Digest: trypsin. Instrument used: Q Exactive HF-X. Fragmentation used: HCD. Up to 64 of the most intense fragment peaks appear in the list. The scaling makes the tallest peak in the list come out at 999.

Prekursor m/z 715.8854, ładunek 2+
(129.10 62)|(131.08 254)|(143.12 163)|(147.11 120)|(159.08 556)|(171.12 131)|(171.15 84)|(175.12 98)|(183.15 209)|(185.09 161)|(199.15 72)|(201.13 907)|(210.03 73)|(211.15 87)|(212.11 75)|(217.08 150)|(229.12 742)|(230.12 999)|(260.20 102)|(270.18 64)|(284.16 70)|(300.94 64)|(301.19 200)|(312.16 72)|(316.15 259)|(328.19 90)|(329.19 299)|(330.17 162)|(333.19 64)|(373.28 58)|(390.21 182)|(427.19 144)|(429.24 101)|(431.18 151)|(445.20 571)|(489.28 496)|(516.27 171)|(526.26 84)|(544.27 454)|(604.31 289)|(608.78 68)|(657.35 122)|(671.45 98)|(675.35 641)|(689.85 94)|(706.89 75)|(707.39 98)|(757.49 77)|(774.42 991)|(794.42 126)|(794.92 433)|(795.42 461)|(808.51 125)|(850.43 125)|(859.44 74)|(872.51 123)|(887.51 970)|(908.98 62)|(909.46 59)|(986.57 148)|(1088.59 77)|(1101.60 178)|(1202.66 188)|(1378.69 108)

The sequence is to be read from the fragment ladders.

The precursor appears at m/z 715.8854 with charge 2+; its neutral mass is 1429.756 Da.

Reading from the C-terminal end, the y series starts at water plus a proton (19.018):
y1 175.12: +156.10 = R
y3 333.19: +158.07 = possibly A + S, or G + T
y4 390.21: +57.02 = G
y5 489.28: +99.07 = V
y6 604.31: +115.03 = D
y7 675.35: +71.04 = A
y8 774.42: +99.07 = V
y9 887.51: +113.09 = L/I
y10 986.57: +99.06 = V
y11 1101.60: +115.03 = D
y12 1202.66: +101.06 = T
Difference between MH+ and the last y ion: 228.10 = possibly D + L/I, or E + V, or M + P, or N + N

Stepping through the b ions from the N-terminus, beginning from a proton (1.007):
b2 229.12: +228.11 = possibly D + L/I, or E + V, or M + P
b3 330.17: +101.05 = T
b4 445.20: +115.03 = D
b5 544.27: +99.07 = V
b6 657.35: +113.08 = L/I

From these steps alone: (228.11 Da)TDVLVADVG(158.07 Da)R. I and L are not distinguished.

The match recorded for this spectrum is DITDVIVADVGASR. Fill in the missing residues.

The gap of 228.11 is DI, calculated 228.111.
The gap of 158.07 is AS, calculated 158.069.
Peptide mass: 1429.741 Da (calculated).

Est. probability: 99%
Matched peaks: 131.08 internal AS-CO | 143.12 internal VA-CO | 159.08 internal AS | 171.12 internal VA | 175.12 y1 | 201.13 a2 | 217.08 internal TD | 229.12 b2 | 312.16 b3-H2O | 316.15 internal TDV | 328.19 internal DVI | 330.17 b3 | 333.19 y3 | 390.21 y4 | 427.19 b4-H2O | 429.24 internal ITDV | 445.20 b4 | 489.28 y5 | 516.27 a5 | 526.26 b5-H2O | 544.27 b5 | 604.31 y6 | 657.35 b6 | 675.35 y7 | 774.42 y8 | 887.51 y9 | 986.57 y10 | 1101.60 y11 | 1202.66 y12